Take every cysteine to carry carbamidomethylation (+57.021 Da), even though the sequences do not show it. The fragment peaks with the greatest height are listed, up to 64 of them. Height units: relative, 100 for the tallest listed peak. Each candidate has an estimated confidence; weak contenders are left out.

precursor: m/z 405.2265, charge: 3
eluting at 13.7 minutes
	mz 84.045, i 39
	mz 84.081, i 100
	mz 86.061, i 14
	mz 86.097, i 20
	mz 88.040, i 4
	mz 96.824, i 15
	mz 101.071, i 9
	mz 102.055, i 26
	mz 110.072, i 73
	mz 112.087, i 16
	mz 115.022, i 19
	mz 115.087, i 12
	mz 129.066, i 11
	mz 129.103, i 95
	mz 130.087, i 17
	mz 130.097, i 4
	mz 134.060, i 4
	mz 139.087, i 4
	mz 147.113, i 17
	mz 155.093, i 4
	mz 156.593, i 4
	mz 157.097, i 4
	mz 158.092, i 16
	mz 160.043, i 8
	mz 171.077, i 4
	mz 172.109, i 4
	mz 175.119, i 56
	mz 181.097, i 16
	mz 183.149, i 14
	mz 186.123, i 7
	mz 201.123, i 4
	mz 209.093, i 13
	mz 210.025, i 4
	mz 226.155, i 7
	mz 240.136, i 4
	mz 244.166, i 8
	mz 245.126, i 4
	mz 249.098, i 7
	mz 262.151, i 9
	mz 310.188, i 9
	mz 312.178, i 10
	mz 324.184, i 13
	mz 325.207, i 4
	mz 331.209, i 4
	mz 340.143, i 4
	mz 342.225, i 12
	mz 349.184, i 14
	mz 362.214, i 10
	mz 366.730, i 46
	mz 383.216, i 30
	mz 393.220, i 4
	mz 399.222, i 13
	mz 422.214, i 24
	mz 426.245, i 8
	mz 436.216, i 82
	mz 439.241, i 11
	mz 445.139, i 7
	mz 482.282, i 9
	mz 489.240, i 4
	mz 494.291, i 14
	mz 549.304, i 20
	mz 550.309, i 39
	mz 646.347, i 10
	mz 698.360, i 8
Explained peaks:
m/z 175.119: y1 +R
m/z 262.151: y2 +S
m/z 349.184: y3 +S
m/z 436.216: y4 +S
m/z 549.304: y5 +L
m/z 646.347: y6 +P
m/z 494.291: y9++ +GRK
m/z 362.214: y10+++ +P
m/z 158.092: y1-NH3
m/z 245.126: y2-NH3
m/z 209.093: b2-H2O
m/z 422.214: b4-H2O
m/z 550.309: b5-H2O
m/z 324.184: b6-H2O++
m/z 102.055: a1
m/z 399.222: precursor-H2O+++
m/z 342.225: internal-GRK
m/z 84.045: E-H2O immonium
m/z 84.081: K-NH3 immonium
m/z 86.097: L/I immonium
m/z 112.087: R-NH3 immonium
Top hit: EPGRKPLSSSR
Match confidence: high, 99%
Competing matches: none
Modified residues: none | Formula: C50H88N18O17 | Theoretical neutral mass: 1212.6575 Da | Precursor mass error: +0.2 ppm | Matched intensity: 50% | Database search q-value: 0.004 | Order not shown by the fragments: G3-K5

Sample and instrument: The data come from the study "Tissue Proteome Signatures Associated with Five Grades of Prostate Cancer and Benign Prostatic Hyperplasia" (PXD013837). The biological material was derived from Homo sapiens. The sample: material: prostate tissue; clinical group: benign prostatic hyperplasia. Digested with trypsin. Run on Q Exactive, fragmented with HCD.